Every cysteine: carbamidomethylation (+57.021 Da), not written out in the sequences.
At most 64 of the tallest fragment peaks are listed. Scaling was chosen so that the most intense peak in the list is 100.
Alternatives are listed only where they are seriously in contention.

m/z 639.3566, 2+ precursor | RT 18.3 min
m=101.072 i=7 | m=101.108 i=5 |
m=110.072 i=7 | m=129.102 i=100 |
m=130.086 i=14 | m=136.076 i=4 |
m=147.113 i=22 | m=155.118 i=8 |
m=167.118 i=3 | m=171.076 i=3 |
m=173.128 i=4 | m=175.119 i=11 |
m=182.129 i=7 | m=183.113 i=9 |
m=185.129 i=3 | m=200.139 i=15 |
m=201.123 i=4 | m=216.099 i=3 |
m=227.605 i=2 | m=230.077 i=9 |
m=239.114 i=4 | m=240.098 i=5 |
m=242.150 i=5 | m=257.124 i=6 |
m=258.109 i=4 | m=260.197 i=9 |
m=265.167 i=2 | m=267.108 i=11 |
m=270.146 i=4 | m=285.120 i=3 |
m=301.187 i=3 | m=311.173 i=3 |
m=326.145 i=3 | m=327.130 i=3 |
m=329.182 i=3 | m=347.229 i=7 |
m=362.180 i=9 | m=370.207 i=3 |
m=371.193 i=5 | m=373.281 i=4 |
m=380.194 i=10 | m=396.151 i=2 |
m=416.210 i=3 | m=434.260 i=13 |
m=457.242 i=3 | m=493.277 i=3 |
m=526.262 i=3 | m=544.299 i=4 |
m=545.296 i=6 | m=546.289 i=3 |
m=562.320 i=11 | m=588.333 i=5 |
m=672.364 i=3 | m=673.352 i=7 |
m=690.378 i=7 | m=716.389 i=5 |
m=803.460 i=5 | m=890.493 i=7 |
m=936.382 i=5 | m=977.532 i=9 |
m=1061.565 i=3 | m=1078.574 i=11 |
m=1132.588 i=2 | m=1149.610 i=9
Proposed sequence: KATSSLQQSSLK [almost certain]
PTMs: none | Error: -0.0 ppm | Share of listed intensity explained: 71% | Organism: Drosophila melanogaster | Observed mass: 1276.699 Da | Order not fixed by the main ion series: none
Assignments: {"Imm-Q": 101.072, "a(1)+": 101.108, "y(1)-H2O+": 129.102, "y(1)-NH3+": 130.086, "y(1)+": 147.113, "internal SL-CO": 173.128, "b(2)-H2O+": 182.129, "b(2)-NH3+": 183.113, "b(2)+": 200.139, "internal SL": 201.123, "internal QS": 216.099, "internal LQ": 242.150, "internal QQ": 257.124, "y(2)+": 260.197, "b(3)+": 301.187, "internal SLQ-H2O": 311.173, "internal SLQ": 329.182, "y(3)+": 347.229, "b(4)-H2O+": 370.207, "b(4)-NH3+": 371.193, "y(4)+": 434.260, "b(5)-H2O+": 457.242, "y(5)-NH3+": 545.296, "y(5)+": 562.320, "b(6)+": 588.333, "y(6)-H2O+": 672.364, "y(6)-NH3+": 673.352, "y(6)+": 690.378, "b(7)+": 716.389, "y(7)+": 803.460, "y(8)+": 890.493, "y(9)+": 977.532, "y(10)+": 1078.574, "y(11)-NH3+": 1132.588, "y(11)+": 1149.610}

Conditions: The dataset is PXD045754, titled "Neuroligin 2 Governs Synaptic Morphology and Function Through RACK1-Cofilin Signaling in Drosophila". Material from Drosophila melanogaster was analysed. Conditions of this sample: extract: affinity pull-down. Proteins were proteolysed with trypsin. For these measurements the instrument was Q Exactive and fragmentation was done by HCD.